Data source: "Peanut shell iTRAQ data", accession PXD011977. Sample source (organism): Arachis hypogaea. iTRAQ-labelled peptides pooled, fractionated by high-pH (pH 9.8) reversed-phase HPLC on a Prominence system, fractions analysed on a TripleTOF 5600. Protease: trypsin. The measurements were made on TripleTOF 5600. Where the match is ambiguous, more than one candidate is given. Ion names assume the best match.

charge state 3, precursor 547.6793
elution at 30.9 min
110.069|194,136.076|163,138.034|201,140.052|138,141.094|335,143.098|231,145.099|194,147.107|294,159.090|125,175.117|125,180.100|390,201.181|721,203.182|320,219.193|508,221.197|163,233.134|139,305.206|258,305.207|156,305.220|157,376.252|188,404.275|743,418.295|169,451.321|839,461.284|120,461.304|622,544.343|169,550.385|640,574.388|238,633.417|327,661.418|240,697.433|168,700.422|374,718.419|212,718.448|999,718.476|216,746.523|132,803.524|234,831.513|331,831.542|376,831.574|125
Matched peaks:
- 451.321: y1 +K(itraq8)
- 550.385: y2 +V
- 697.433: y3 +M(ox)
- 404.275: b1 +(itraq8)-V
- 461.304: b2 +G
- 574.388: b3 +L
- 661.418: b4 +S
- 718.448: b5 +G
- 831.513: b6 +I
- 700.422: b5-H2O
First choice: (itraq8)-VGLSGILM(ox)VK(itraq8) (confidence 0.99)
Calculated mass: 1640.0156 Da | Matched intensity: 42% | Observed mass: 1640.016 Da | Residues whose order the peaks leave open: none